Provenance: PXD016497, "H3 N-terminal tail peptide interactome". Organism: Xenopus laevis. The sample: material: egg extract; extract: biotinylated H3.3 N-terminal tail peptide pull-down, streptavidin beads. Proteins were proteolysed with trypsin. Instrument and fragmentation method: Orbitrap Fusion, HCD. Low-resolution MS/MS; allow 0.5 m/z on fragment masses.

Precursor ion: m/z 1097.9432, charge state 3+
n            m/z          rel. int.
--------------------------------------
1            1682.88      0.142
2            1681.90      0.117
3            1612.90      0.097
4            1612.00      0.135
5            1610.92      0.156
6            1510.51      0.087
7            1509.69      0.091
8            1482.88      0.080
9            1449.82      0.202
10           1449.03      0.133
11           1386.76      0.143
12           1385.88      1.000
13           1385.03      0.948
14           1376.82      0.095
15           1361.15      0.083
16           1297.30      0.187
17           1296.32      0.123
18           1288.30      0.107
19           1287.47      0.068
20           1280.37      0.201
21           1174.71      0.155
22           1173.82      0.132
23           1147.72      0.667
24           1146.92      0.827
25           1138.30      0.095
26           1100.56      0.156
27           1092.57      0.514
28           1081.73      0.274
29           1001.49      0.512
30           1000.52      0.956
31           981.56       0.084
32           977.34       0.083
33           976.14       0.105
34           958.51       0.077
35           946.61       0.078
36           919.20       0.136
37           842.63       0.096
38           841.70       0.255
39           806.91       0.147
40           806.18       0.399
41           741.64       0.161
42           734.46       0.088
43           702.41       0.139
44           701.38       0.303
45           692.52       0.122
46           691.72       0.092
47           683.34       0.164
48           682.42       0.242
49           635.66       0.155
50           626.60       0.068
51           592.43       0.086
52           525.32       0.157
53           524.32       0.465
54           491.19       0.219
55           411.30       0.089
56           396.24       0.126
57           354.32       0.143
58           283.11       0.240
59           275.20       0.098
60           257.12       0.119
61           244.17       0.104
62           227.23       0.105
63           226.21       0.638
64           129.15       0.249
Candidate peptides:
#1 IGPKKPLPDHVSIVEPKDEIVPTTPISEQK (good, 90%)
Modified residues: none
Molecular formula: C149H247N37O46
Calculated monoisotopic mass: 3290.8126 Da
Mass error: -1.5 ppm
Backbone bonds with an ion: 12 of 29
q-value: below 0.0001
Measured neutral mass: 3290.808 Da
Residues the ladder does not order: I1-K4, P6-L7, P8-D9, H10-S12, I13-V14, P16-D18, E19-V21, P22-T24, P25-I26, S27-E28, Q29-K30
Fragment matches:
257.12  y2-H2O
275.20  y2
396.24  b4
491.19  y4
524.32  b5
525.32  b5 isotope
626.60  b12-H2O^2+
635.66  b12^2+
701.38  y6
702.41  y6 isotope
734.46  b7
741.64  b14^2+
806.18  b15^2+
841.70  y15^2+
946.61  b9
976.14  b18^2+
1000.52  y9
1001.49  y9 isotope
1146.92  b21^2+
1173.82  y21^2+
1287.47  b24-H2O^2+
1296.32  b24^2+
1385.03  y25^2+
1449.03  y26^2+
1509.69  b28^2+
1610.92  b15
1612.00  b15 isotope
1681.90  y15
1682.88  y15 isotope